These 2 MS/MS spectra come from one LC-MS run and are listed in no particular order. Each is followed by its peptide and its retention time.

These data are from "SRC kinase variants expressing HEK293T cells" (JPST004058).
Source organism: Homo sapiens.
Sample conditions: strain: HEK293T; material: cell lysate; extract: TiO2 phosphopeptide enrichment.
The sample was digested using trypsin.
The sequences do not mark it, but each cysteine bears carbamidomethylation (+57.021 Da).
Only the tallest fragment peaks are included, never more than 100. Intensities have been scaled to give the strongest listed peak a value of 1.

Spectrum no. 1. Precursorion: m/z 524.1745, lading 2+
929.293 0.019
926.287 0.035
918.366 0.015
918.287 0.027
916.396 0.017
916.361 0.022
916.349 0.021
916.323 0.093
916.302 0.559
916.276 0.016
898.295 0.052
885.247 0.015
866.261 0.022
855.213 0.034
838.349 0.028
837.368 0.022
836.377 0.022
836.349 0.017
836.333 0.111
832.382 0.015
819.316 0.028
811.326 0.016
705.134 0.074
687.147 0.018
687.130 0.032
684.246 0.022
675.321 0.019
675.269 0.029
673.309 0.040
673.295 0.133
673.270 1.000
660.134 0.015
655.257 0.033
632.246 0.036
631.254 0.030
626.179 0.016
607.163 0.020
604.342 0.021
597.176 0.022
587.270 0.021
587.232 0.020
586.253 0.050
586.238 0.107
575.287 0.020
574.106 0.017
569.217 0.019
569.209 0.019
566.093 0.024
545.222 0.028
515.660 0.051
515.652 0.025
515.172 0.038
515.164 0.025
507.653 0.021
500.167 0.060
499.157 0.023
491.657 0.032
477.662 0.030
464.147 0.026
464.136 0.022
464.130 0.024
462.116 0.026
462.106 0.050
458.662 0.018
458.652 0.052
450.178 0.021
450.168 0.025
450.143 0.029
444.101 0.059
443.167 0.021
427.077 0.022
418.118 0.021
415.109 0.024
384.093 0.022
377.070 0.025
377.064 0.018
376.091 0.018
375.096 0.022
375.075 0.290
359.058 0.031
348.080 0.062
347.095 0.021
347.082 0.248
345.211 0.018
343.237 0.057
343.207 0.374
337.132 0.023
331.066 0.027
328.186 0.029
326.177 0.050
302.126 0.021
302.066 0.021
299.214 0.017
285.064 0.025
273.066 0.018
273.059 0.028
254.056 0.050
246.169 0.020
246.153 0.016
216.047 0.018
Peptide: MY(ph)SY(ph)PAR
Posterior probability: 99%
Peak annotations: y2 +AR at 246.153, y3 +P at 343.207, y4 +Y(ph) at 586.238, y5 +S at 673.270, y6 +Y(ph) at 916.302, y6(2+) at 458.652, b2 +MY(ph) at 375.075, b3 +S at 462.106, b4 +Y(ph) at 705.134, y3-NH3 at 326.177, y4-NH3 at 569.209, y5-H2O at 655.257, y6-H2O at 898.295, y6-NH3(2+) at 450.143, b3-H2O at 444.101, b4-H2O at 687.130, b6-H2O at 855.213, a2 at 347.082, p-H2O(2+) at 515.172, p-NH3(2+) at 515.660, internal Y(ph)S at 331.066, internal SY(ph)PA at 499.157
Elution time: 13.0 minutes

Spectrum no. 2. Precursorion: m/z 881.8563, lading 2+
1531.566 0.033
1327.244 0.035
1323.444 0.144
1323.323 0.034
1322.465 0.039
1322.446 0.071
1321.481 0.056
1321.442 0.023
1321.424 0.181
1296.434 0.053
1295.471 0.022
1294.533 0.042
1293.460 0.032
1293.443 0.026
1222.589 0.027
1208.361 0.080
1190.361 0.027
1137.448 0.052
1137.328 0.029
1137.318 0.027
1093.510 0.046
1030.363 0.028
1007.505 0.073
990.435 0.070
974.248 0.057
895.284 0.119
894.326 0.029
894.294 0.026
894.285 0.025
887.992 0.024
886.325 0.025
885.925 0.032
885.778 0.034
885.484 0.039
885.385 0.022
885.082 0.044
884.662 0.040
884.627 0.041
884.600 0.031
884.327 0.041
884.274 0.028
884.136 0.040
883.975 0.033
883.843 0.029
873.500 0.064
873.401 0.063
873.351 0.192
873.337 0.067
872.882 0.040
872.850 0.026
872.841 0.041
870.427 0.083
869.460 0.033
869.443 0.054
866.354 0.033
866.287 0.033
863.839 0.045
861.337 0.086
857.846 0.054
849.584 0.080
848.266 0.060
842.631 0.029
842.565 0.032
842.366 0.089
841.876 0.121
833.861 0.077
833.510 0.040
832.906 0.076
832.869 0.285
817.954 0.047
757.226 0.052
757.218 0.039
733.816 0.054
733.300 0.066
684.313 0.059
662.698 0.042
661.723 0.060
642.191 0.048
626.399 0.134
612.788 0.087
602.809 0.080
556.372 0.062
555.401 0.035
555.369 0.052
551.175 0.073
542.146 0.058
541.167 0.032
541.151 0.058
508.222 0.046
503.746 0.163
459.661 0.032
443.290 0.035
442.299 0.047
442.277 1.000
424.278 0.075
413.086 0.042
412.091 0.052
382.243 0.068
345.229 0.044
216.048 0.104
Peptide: (pyro)-QWY(ph)ESHY(ph)ALPLGR
Posterior probability: 99%
Peak annotations: y3 +LGR at 345.229, y4 +P at 442.277, y5 +L at 555.369, y6 +A at 626.399, y7 +Y(ph) at 869.443, y8(2+) +H at 503.746, y9 +S at 1093.510, y11(2+) +Y(ph)E at 733.300, b3 +(pyro)-QWY(ph) at 541.151, b5 +ES at 757.226, b6 +H at 894.285, b7 +Y(ph) at 1137.318, b8 +A at 1208.361, b9 +L at 1321.424, b11 +PL at 1531.566, b8-H2O at 1190.361, a6 at 866.287, a9 at 1293.443, p-H3PO4(2+) at 832.869, p-H2O(2+) at 872.850, p-NH3(2+) at 873.337
Elution time: 43.3 minutes